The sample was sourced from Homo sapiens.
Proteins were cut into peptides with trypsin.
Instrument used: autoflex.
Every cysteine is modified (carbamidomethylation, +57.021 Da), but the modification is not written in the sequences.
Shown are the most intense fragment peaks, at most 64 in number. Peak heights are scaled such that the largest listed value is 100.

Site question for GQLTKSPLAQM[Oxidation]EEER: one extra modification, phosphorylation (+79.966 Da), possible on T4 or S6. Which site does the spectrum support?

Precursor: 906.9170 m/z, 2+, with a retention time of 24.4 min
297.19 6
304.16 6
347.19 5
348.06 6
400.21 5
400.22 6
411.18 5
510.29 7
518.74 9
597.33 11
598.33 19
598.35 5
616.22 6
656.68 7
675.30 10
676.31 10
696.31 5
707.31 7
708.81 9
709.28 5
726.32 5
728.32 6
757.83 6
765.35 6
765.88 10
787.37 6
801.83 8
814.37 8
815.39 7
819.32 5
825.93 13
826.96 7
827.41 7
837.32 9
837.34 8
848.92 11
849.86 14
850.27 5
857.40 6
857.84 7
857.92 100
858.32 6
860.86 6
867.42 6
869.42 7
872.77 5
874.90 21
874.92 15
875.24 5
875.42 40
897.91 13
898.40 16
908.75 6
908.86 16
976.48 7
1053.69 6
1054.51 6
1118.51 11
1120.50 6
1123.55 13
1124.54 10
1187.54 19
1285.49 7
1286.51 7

The modified site is S6, giving GQLTKS[Phospho]PLAQM[Oxidation]EEER. Placement on S6 fits b4 at 400.22, y11++ at 707.31 and y10 at 1285.49; placement on T4 does not.

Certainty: 99%
Peak assignments: 304.16 is y2 +ER; 709.28 is y5 +M[Oxidation]EE; 837.34 is y6 +Q; 1118.51 is y9 +PLA; 1285.49 is y10 +S[Phospho]; 707.31 is y11++ +K; 757.83 is y12++ +T; 814.37 is y13++ +L; 400.22 is b4; 976.48 is b9; 819.32 is y6-H2O; 1054.51 is y9-CH4SO; 1187.54 is y10-H3PO4; 597.33 is b6-H3PO4; 857.92 is precursor-H3PO4++; 897.91 is precursor-H2O++; 898.40 is precursor-NH3++